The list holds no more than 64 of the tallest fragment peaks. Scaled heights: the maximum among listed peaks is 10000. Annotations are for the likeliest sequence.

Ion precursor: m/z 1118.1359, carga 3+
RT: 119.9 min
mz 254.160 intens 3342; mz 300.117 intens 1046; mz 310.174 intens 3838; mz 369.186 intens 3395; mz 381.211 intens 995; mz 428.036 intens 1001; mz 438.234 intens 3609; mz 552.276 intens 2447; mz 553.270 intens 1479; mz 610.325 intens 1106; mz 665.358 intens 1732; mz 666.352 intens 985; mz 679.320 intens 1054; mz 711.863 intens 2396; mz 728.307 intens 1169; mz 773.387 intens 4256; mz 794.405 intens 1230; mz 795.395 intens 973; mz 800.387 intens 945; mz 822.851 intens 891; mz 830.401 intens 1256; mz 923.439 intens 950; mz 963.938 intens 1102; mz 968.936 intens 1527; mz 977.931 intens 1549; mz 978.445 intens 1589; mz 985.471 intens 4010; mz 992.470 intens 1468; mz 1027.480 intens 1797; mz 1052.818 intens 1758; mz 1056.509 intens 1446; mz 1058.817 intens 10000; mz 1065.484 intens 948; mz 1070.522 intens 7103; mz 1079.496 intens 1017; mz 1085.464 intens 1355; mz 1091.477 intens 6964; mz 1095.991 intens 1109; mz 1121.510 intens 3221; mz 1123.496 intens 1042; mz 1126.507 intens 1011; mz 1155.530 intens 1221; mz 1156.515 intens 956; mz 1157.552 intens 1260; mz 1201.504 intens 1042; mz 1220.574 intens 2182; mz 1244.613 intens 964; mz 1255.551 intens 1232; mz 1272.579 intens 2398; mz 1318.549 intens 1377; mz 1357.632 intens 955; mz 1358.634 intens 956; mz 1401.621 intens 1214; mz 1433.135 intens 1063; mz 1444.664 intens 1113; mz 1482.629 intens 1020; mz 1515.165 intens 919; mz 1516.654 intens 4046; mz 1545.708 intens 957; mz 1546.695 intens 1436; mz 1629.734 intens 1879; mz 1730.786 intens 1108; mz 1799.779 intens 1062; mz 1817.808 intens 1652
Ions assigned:
| m/z | ion |
|---|---|
| 310.174 | y2 +YK |
| 381.211 | y3 +A |
| 438.234 | y4 +G |
| 552.276 | y5 +N |
| 665.358 | y6 +L |
| 794.405 | y7 +E |
| 923.439 | y8 +E |
| 1318.549 | y11 +VES[Phospho] |
| 728.307 | y12^2+ +H |
| 254.160 | b2 +RP |
| 369.186 | b3 +D |
| 610.325 | b5 +IQ |
| 773.387 | b6 +Y |
| 985.471 | b8 +PD |
| 1056.509 | b9 +A |
| 1157.552 | b10 +T |
| 1272.579 | b11 +D |
| 1401.621 | b12 +E |
| 1516.654 | b13 +D |
| 1629.734 | b14 +I |
| 992.470 | y9-98 |
| 1121.510 | y10-98 |
| 1220.574 | y11-98 |
| 1357.632 | y12-98 |
| 679.320 | y12-98^2+ |
| 1444.664 | y13-98 |
| 1255.551 | b11-17 |
| 968.936 | b17-98^2+ |
| 1085.464 | precursor-98^3+ |
| 1358.634 | y12-98 iso1 |
Likeliest peptide: RPDIQYPDATDEDIT[Phospho]SHVES[Phospho]EELNGAYK
Estimated probability: 60%
Lower-ranked matches: RPDIQYPDATDEDITS[Phospho]HVES[Phospho]EELNGAYK (40%)
Too few site-determining ions to place the modification firmly.
Observed mass: 3351.386 Da

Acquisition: The study covers Macaca mulatta and Rattus norvegicus. Heat-stable (boiled, high salt, beta-mercaptoethanol) brain lysate; DTT or TCEP reduction, iodoacetamide alkylation, trypsin digestion, C18 desalting; total or TiO2-enriched phosphopeptides; nanoAcquity C18 140 min gradient, Q Exactive Plus, top-20 DDA HCD. Recorded for this sample: material: dorsolateral prefrontal cortex; time: 28.6 years of age; age group: aged; extract: heat-stable fraction, TiO2 phosphopeptide enrichment. Peptides were produced with trypsin as the protease.